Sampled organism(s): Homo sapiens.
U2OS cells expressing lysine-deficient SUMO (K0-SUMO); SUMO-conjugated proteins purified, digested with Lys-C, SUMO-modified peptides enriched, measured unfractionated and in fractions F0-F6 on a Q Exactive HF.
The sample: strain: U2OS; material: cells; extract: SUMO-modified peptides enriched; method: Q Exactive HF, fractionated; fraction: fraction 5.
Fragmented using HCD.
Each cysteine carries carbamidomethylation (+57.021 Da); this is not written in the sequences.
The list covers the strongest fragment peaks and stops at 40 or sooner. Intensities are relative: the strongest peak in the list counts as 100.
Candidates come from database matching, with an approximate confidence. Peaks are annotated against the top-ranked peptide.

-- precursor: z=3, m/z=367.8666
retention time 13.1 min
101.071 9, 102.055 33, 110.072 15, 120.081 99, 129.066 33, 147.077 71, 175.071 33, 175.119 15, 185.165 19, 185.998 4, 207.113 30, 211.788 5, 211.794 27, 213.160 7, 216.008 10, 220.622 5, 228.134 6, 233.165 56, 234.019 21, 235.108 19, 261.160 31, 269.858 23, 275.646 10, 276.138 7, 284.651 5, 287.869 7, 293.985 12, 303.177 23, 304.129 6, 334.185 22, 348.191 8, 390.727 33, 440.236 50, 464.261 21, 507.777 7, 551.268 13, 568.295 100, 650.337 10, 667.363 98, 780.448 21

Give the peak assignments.
175.12 [y(1)], 303.18 [y(2)], 440.24 [y(3)], 220.62 [y(3)++], 568.30 [y(4)], 284.65 [y(4)++], 667.36 [y(5)], 334.19 [y(5)++], 780.45 [y(6)], 390.73 [y(6)++], 464.26 [y(7)++], 507.78 [y(8)++], 175.07 [b(2)], 551.27 [y(4)-NH3], 276.14 [y(4)-NH3++], 650.34 [y(5)-NH3], 304.13 [b(3)-H2O], 147.08 [a(2)], 185.17 [internal LV-CO], 207.11 [internal SF-CO], 213.16 [internal LV], 228.13 [internal VQ], 233.17 [internal FL-CO], 235.11 [internal SF], 261.16 [internal FL], 348.19 [internal SFL], 101.07 [imm. Q], 110.07 [imm. H], 120.08 [imm. F]

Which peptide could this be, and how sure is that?
SSFLVQHQR
How sure: 0.99

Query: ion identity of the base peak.
m/z 568.295: y(4), the last 4 residues (QHQR), charge 1+.

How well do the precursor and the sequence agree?
Error in ppm: +4.8 (calculated m/z 367.8648).

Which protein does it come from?
Zinc finger protein 502 (ZNF502, Q8TBZ5), residues 195 to 203.